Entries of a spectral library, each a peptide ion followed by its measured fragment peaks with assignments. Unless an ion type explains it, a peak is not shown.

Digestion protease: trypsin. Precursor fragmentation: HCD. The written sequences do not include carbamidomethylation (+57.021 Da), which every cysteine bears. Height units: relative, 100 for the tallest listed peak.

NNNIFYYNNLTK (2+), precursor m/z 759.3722
212.067 28 b2-NH3
229.093 100 b2
248.160 15 y2
326.108 20 b3-NH3
343.135 55 b3
439.193 16 b4-NH3
475.286 14 y4
589.331 21 y5
752.390 28 y6
915.459 32 y7
1062.524 65 y8
How sure: 0.99

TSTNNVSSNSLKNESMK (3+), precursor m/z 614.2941
161.092 100 a2
171.076 44 b2-H2O
186.123 35 int. NV-CO
189.087 67 b2
198.088 13 int. TN-H2O
214.119 11 int. NV
216.098 49 int. TN
229.092 38 int. NN
272.122 11 b3-H2O
278.153 19 y2
289.114 13 int. SSN
312.131 10 int. TNN-H2O
328.160 20 int. NNV
330.140 24 int. TNN
365.184 28 y3
468.741 9 y8^2
525.767 21 y9^2
569.280 24 y10^2
590.263 11 y5-H2O
599.283 9 b6-H2O
603.796 10 y11-H2O^2
604.289 12 y11-NH3^2
608.267 51 y5
662.329 31 y12^2
710.844 12 y13-NH3^2
719.353 27 y13^2
736.368 42 y6
818.374 11 y15-NH3^2
849.444 18 y7
936.481 30 y8
1050.516 18 y9
1137.553 20 y10
1207.550 17 y11-NH3
1224.595 78 y11
How sure: 0.99